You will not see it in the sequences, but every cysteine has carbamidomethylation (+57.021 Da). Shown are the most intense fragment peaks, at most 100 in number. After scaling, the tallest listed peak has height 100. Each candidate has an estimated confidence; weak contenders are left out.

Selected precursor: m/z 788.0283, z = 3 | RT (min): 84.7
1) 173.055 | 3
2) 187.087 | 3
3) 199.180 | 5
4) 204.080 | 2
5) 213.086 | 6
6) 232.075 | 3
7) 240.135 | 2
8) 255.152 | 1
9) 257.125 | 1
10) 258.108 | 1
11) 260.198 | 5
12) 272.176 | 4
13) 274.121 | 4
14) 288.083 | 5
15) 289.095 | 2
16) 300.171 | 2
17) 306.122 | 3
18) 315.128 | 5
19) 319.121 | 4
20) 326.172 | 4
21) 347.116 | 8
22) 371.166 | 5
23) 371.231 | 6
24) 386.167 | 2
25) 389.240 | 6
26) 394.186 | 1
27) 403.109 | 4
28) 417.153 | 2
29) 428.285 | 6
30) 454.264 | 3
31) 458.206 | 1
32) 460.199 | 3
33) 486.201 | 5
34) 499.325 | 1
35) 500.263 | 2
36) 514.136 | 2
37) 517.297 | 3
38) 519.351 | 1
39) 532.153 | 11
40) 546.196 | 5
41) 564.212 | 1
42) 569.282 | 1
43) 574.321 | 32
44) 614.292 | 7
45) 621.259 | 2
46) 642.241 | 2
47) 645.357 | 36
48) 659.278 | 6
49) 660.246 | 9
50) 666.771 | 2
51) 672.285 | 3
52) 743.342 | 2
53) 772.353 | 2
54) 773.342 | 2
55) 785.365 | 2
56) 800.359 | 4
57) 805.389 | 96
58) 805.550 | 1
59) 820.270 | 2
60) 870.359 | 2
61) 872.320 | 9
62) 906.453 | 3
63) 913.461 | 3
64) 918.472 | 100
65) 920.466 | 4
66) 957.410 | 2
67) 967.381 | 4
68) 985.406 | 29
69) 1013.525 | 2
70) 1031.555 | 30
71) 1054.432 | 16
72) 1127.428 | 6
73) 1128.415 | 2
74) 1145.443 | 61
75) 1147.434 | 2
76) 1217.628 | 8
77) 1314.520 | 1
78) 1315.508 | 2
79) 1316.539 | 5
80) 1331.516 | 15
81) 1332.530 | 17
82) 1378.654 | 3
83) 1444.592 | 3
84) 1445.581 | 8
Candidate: DGDDEKPDICWLLCAGQELK (99%)
Mods: only the fixed ones; Elemental formula: C100H156N26O36S2; Calculated monoisotopic mass: 2361.0617 Da; Explained intensity: 83%; Bond coverage: 16 of 19; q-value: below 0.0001; Protein match: Uncharacterized protein (SMACR_05197, A0A8S8ZSJ1); Position in protein: 74-93; Species: Sordaria macrospora; Precursor neutral mass: 2361.063 Da; Order taken from the database: D1-G2, P7-D8, L19-K20
Fragment assignments:
173.055 → b2
204.080 → int. CA-CO
213.086 → int. PD
232.075 → int. CA
257.125 → int. AGQ
258.108 → int. QE
260.198 → y2
272.176 → int. WL-CO
274.121 → int. IC
288.083 → b3
289.095 → int. CAG
300.171 → int. WL
315.128 → int. GQE
319.121 → int. CW-CO
326.172 → int. PDI
347.116 → int. CW
371.231 → y3-H2O
386.167 → int. AGQE
389.240 → y3
394.186 → y7-H2O++
403.109 → b4
417.153 → int. CAGQ
454.264 → int. KPDI
460.199 → int. ICW
486.201 → int. PDIC
514.136 → b5-H2O
517.297 → y4
532.153 → b5
564.212 → b10-H2O++
574.321 → y5
642.241 → b6-H2O
645.357 → y6
660.246 → b6
672.285 → int. PDICW
785.365 → int. PDICWL
805.389 → y7
872.320 → b8
918.472 → y8
957.410 → a9
985.406 → b9
1031.555 → y9
1127.428 → b10-H2O
1128.415 → b10-NH3
1145.443 → b10
1217.628 → y10
1331.516 → b11
1332.530 → b11 iso1
1444.592 → b12

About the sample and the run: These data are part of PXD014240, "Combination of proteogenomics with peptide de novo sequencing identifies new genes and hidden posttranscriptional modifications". The sample originates from Sordaria macrospora. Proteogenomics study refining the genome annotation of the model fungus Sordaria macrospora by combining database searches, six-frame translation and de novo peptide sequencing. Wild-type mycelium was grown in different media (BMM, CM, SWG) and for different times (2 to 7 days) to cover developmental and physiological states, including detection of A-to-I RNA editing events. The protease used was trypsin.